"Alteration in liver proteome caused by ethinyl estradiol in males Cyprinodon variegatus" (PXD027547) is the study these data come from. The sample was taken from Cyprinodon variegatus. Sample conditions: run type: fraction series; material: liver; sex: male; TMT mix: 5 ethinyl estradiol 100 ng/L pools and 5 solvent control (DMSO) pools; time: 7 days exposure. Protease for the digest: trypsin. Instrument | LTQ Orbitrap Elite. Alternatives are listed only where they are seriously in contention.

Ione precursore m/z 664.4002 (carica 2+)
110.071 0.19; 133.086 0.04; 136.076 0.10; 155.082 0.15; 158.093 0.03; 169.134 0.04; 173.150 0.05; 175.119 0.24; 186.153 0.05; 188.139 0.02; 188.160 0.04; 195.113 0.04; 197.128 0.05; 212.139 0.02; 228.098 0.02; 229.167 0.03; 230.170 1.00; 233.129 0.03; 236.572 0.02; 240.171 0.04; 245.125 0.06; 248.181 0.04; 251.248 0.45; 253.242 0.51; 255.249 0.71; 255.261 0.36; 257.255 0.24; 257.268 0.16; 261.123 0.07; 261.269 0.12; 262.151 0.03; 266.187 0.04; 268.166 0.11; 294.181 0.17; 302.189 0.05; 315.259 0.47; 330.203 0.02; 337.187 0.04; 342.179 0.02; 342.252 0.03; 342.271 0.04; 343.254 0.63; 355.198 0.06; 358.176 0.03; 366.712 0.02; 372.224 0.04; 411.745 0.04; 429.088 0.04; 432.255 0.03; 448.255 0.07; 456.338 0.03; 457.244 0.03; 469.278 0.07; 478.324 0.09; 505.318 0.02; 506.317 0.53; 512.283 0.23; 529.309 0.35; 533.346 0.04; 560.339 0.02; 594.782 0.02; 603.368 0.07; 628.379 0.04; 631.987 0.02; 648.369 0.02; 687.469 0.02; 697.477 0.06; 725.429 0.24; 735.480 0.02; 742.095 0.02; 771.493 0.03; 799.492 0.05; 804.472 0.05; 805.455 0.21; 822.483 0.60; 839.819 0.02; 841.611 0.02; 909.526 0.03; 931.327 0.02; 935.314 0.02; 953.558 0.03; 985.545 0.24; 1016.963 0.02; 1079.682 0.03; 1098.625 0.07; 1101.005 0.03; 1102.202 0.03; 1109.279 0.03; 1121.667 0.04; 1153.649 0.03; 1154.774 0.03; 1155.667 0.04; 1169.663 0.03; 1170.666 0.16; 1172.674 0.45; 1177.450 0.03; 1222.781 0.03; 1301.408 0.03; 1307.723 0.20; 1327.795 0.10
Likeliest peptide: [TMT6plex]-LYPPVPGISR 99%
PTMs: a TMT 6/10/11-plex tag on the N-terminus
Calculated mass: 1326.7863 Da
Error: -0.3 ppm
Taxon: Cyprinodon variegatus
Precursor neutral mass: 1326.786 Da
Stretches of unproven order: none
Interpreted peaks: 136.076 immonium Y; 158.093 y1-17; 175.119 y1; 230.170 cleaved tag; 245.125 y2-17; 262.151 y2; 268.166 PGI internal; 294.181 PPV internal; 315.259 a1; 343.254 b1; 355.198 PGIS internal; 358.176 YPP internal; 411.745 y8^2; 432.255 y4; 448.255 PPVPG internal; 457.244 YPPV internal; 478.324 a2; 506.317 b2; 512.283 y5-17; 529.309 y5; 603.368 b3; 628.379 y6; 725.429 y7; 771.493 a5; 799.492 b5; 804.472 y8-18; 805.455 y8-17; 822.483 y8; 953.558 b7; 985.545 y9; 1327.795 precursor